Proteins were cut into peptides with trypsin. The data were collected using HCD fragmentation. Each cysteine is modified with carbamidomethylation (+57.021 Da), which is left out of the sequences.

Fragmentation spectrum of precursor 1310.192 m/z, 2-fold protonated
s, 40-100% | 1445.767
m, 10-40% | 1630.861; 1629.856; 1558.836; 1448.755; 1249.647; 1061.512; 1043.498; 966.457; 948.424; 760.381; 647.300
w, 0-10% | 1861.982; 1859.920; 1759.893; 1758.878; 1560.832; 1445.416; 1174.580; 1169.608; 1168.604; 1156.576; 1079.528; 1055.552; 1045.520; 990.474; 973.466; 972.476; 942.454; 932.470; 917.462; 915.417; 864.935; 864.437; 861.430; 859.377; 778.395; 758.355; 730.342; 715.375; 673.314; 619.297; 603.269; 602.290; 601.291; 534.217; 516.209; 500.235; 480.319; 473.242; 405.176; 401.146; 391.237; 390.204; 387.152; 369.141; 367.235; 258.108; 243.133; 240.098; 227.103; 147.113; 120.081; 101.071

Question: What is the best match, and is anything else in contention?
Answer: IEQEFLTEALPVGLIGMNCILMK (near certain, 99%)

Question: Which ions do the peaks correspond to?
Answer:
y13	1445.767
b9	1061.512
y8	966.457
b5	647.300
y14	1558.836
y11	1249.647
b9-H2O	1043.498
b6	760.381
internal EQ	258.108
y1	147.113
b10	1174.580
imm. F	120.081
b4	500.235
internal QEF	405.176
y9	1079.528
y6	778.395
internal EQE	387.152
internal EQ-H2O	240.098
b10-H2O	1156.576
b2	243.133
imm. Q	101.071
b8-H2O	972.476
b8	990.474
internal LPVG	367.235
b7	861.430
internal EQEF	534.217
internal PVGLI	480.319
internal EQE-H2O	369.141
y3	391.237
internal EFL	390.204

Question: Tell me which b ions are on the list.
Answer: b2, b4, b5, b6, b7, b8, b9 and b10.

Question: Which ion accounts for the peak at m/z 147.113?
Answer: m/z 147.113 is identified as y1, representing the last residue (K), charge 1+.

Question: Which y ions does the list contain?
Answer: y1, y3, y6, y8, y9, y11, y13 and y14.

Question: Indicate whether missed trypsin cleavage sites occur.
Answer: The peptide contains none.